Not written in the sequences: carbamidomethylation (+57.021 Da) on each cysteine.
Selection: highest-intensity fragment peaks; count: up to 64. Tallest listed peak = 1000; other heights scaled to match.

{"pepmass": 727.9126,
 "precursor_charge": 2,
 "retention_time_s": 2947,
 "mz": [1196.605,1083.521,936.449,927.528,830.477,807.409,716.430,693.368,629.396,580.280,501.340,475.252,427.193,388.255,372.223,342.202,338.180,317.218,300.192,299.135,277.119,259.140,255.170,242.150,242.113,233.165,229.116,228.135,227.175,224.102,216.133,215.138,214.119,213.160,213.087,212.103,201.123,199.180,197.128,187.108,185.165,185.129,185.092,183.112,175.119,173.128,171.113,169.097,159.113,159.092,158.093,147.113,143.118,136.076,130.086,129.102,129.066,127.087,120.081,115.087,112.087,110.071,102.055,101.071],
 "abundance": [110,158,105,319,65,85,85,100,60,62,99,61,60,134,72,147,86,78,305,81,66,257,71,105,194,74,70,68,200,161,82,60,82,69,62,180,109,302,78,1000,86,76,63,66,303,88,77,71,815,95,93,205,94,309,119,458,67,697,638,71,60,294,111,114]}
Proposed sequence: SVLLDPNSGALAGLK
Confidence: 99%
PTMs: none
Theoretical neutral mass: 1453.8140 Da
Precursor mass error: -2.3 ppm
Bond coverage: 10 of 14
Observed mass: 1453.811 Da
Order not fixed by the main ion series: S1-V2, L4-D5, G9-A10, G13-L14
Assignments:
* 129.102 = y1-H2O
* 130.086 = y1-NH3
* 147.113 = y1
* 159.113 = a2
* 169.097 = b2-H2O
* 187.108 = b2
* 242.150 = int GAL
* 299.135 = int PNS
* 300.192 = b3
* 317.218 = y3
* 342.202 = int LLD
* 388.255 = y4
* 427.193 = int PNSGA
* 501.340 = y5
* 629.396 = y7
* 716.430 = y8
* 830.477 = y9
* 927.528 = y10

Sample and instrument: Proteolysis: trypsin. Fragmentation was done with HCD.